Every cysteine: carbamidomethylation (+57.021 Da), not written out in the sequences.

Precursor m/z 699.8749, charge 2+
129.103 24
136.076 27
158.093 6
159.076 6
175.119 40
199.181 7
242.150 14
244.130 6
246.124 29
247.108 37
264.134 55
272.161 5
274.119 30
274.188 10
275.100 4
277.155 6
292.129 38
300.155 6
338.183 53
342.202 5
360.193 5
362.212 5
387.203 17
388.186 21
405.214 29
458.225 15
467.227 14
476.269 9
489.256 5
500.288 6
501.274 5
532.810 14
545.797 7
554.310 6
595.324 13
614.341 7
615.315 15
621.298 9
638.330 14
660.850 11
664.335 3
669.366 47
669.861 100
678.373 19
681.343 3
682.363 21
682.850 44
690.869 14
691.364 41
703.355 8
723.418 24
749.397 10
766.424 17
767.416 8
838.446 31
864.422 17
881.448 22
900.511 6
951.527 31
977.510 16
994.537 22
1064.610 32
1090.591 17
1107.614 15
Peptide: QYLLDKK(carb)EYR, probability 80%; or QYLLDK(carb)KEYR, probability 10%
The peaks do not settle the modification site.
From protein: Gamma-crystallin S (CRYGS, P22914)
Protein positions: 149-158
Interpreted peaks, assuming the first:
129.103 24 unknown
136.076 27 imm. Y
158.093 6 y1-NH3
159.076 6 unknown
175.119 40 y1
199.181 7 unknown
242.150 14 unknown
244.130 6 int. DK
246.124 29 unknown
247.108 37 unknown
264.134 55 a2
272.161 5 unknown
274.119 30 b2-H2O
274.188 10 unknown
275.100 4 b2-NH3
277.155 6 int. YL
292.129 38 b2
300.155 6 unknown
338.183 53 y2
342.202 5 int. LLD
360.193 5 unknown
362.212 5 unknown
387.203 17 b3-H2O
388.186 21 b3-NH3
405.214 29 b3
458.225 15 unknown
467.227 14 y3
476.269 9 unknown
489.256 5 y7-NH3++
500.288 6 b4-H2O
501.274 5 b4-NH3
532.810 14 unknown
545.797 7 y8-NH3++
554.310 6 y8++
595.324 13 unknown
614.341 7 unknown
615.315 15 b5-H2O
621.298 9 y4-NH3
638.330 14 y4
660.850 11 unknown
664.335 3 unknown
669.366 47 unknown
669.861 100 unknown
678.373 19 unknown
681.343 3 unknown
682.363 21 unknown
682.850 44 unknown
690.869 14 precursor-H2O++
691.364 41 precursor-NH3++
703.355 8 unknown
723.418 24 unknown
749.397 10 y5-NH3
766.424 17 y5
767.416 8 unknown
838.446 31 unknown
864.422 17 y6-NH3
881.448 22 y6
900.511 6 unknown
951.527 31 unknown
977.510 16 y7-NH3
994.537 22 y7
1064.610 32 unknown
1090.591 17 y8-NH3
1107.614 15 y8

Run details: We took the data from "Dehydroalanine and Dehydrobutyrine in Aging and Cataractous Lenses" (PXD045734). This one is from Homo sapiens. Sample details: material: lens fiber cells; extract: urea-insoluble fraction; lens region: inner nucleus. Enzymatic digestion was performed using trypsin. The peptide ions were fragmented by HCD; the mass spectrometer was Q Exactive.